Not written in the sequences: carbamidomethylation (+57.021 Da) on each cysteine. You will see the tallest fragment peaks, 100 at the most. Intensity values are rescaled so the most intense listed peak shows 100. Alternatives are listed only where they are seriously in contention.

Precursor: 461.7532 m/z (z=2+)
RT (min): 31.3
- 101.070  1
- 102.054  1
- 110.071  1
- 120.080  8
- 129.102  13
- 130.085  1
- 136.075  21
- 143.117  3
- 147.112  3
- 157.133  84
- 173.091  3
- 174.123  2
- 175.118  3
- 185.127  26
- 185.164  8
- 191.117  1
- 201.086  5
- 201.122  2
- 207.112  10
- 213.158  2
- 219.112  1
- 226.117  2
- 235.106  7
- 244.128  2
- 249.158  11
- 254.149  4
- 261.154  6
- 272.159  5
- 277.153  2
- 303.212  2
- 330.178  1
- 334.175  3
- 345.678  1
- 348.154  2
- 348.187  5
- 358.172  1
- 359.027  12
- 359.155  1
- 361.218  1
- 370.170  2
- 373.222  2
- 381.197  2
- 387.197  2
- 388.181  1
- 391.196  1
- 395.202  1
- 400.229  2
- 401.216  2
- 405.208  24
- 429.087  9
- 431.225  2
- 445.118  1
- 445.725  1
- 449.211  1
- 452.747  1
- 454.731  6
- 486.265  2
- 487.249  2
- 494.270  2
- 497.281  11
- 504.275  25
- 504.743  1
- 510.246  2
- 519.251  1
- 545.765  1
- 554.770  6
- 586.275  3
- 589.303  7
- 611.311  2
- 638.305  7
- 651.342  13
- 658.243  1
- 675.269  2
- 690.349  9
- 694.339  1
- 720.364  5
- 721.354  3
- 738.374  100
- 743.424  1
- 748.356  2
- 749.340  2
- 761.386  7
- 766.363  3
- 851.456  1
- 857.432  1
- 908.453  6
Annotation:
y(1) 147.112
y(2) 261.154
y(3) 348.187
y(4) 405.208
y(5) 504.275
y(6) 651.342
y(7) 738.374
y(8) 851.456
b(2) 185.127
b(3) 272.159
y(1)-H2O 129.102
y(1)-NH3 130.085
y(2)-NH3 244.128
y(3)-H2O 330.178
y(4)-H2O 387.197
y(4)-NH3 388.181
y(5)-H2O 486.265
y(5)-NH3 487.249
y(7)-H2O 720.364
y(7)-NH3 721.354
b(3)-H2O 254.149
b(4)-H2O 401.216
a(2) 157.133
precursor-H2O(2+) 452.747
int. IS 201.122
int. SF-CO 207.112
int. SF 235.106
int. SFV 334.175
int. VGSN 358.172
int. SFVG 391.196
immonium F 120.080
Putative peptide: AISFVGSNK
Est. probability: 0.99
Runners-up: n/a
Molecular formula: C41H67N11O13
Intensity explained: 65%
Bond coverage: 8 of 8
Species: Homo sapiens
Observed mass: 921.492 Da
Residues the ladder does not order: none
Further peaks fit a co-eluting peptide: YLAEFATGNDRK [z=3] - b(2) 277.153, y(2) 303.212, y(5) 589.303, y(6) 690.349, y(7) 761.386, y(8) 908.453

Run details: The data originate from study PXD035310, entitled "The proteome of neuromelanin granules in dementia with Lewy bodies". Organism of origin: Homo sapiens. Exploratory study of the proteome of neuromelanin granules and the surrounding substantia nigra tissue, isolated by laser microdissection from post-mortem brains of dementia with Lewy bodies cases and healthy controls. Global label-free data-dependent proteomics was validated by targeted parallel reaction monitoring. The proteins had been digested by trypsin. The instrument in this experiment was Orbitrap Fusion Lumos; ions were fragmented by HCD.